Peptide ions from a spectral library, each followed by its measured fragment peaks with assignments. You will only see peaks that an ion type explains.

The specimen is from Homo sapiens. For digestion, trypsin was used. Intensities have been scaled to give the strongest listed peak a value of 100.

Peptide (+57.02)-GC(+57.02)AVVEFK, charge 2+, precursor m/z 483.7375
m/z 275.079: 5.9 b(2)
m/z 294.178: 27.1 y(2)
m/z 346.118: 17.4 b(3)
m/z 405.212: 15.2 y(3)-H2O
m/z 423.222: 17.1 y(3)
m/z 445.189: 5.9 b(4)
m/z 475.255: 6.0 VVEF internal
m/z 522.293: 50.2 y(4)
m/z 621.364: 46.9 y(5)
m/z 692.395: 100.0 y(6)
m/z 852.420: 5.7 y(7)
ID confidence: 90%